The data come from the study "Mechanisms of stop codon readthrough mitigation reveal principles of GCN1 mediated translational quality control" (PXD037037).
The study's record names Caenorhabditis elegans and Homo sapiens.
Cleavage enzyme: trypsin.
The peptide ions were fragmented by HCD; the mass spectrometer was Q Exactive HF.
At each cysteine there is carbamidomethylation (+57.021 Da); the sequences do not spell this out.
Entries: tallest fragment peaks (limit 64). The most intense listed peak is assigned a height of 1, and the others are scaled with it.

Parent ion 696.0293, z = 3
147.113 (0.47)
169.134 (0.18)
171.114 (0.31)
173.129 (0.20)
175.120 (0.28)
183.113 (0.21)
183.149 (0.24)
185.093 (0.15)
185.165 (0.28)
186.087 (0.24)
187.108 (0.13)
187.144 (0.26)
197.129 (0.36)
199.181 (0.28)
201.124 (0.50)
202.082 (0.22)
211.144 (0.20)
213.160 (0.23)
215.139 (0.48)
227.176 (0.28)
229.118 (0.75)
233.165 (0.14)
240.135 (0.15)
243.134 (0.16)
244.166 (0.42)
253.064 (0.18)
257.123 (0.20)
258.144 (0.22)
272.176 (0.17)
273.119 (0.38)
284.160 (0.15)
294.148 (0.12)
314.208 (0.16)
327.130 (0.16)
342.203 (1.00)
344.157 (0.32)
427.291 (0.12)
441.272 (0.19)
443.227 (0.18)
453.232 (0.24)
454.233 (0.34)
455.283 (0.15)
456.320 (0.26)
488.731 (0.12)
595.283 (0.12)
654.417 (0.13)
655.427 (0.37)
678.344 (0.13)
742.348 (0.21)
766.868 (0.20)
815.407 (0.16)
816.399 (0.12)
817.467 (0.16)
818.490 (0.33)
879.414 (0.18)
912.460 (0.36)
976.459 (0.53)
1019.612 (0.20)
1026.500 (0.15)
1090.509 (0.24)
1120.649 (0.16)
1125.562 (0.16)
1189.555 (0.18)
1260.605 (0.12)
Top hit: LDILVSNAAVNPHYGDLM(ox)K
Certainty: near certain
Calculated mass: 2085.0565 Da | Precursor error: +4.6 ppm | Matched intensity: 46% | Bond coverage: 12 of 18 | From protein: DeHydrogenases, Short chain (dhs-13, O16619) | Measured neutral mass: 2085.066 Da | Order taken from the database: L1-D2, S6-A8, Y14-L17
Annotated peaks: b3 342.203; b2 229.118; y8 976.459; a2 201.124; y1 147.113; int(SNA) 273.119; y8-CH4SO 912.460; int(SNAA) 344.157; y9 1090.509; y6 742.348; int(NAA) 257.123; y14^2 766.868; int(DILV) 441.272; y7 879.414; y10 1189.555; a3 314.208; y10-CH4SO 1125.562; y7-CH4SO 815.407; b4 455.283; y9-CH4SO 1026.500; y6-CH4SO 678.344; y11 1260.605; y8^2 488.731; y2 294.148; a4 427.291; y15^2 816.399; y10^2 595.283